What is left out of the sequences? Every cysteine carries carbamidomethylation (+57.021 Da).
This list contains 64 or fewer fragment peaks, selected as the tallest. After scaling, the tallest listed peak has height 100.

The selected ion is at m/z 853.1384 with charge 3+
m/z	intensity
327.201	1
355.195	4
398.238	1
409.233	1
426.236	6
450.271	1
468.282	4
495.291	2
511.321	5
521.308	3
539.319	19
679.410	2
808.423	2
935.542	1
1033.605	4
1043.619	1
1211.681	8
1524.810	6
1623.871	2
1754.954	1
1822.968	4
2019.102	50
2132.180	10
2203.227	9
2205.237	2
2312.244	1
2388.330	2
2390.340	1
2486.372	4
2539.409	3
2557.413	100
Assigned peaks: y11 1211.681, y14 1524.810, y15 1623.871, y17 1822.968, y19 2019.102, y20 2132.180, y21 2203.227, y24 2486.372, b4 355.195, b5 426.236, b6 539.319, b11 1033.605, b23 2312.244, b6-H2O 521.308, a4 327.201, a5 398.238, a6 511.321, p 2557.413, int(PSVAL) 468.282, int(PVAQV) 495.291
Sequence: APSVALPVAQVPTDPGHFSVLLDVK, probability 90%
Formula: C118H189N29O34; Calculated mass: 2556.3952 Da; Precursor error: -0.7 ppm; Share of listed intensity explained: 93%; From protein: Heat shock protein beta-6 (HSPB6, O14558); Neutral mass: 2556.393 Da

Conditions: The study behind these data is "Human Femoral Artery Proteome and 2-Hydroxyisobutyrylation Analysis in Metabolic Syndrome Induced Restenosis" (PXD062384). In terms of species, the sample is from Homo sapiens. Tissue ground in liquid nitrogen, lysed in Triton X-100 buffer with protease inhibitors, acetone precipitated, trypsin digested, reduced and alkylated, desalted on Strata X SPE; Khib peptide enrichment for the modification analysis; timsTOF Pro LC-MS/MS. For digestion, trypsin was used. Tandem mass spectra were obtained on timsTOF Pro. Fragments with a clear isotope pattern were recalculated as singly charged ions.